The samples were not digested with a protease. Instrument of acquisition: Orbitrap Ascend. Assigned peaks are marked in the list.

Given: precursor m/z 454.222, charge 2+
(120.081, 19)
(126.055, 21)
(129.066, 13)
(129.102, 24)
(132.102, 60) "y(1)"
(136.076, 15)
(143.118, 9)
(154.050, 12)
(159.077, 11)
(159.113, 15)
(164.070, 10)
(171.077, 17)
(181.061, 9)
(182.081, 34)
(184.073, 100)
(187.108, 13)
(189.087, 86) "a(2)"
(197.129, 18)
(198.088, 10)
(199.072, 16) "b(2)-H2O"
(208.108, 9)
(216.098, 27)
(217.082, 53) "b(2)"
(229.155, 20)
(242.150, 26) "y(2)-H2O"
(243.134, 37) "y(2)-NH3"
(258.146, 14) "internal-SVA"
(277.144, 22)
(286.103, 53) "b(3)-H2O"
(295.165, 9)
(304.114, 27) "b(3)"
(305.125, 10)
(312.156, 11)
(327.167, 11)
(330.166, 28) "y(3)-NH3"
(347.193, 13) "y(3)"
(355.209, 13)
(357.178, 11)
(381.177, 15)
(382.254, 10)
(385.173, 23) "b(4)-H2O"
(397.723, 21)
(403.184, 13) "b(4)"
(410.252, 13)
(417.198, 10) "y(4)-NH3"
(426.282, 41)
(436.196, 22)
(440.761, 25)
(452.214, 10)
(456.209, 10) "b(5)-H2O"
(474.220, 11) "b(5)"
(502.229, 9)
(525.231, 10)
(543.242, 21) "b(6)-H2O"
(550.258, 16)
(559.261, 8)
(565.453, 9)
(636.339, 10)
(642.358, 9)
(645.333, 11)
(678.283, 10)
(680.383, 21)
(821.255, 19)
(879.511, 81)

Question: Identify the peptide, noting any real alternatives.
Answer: SESVASSQL (0.99)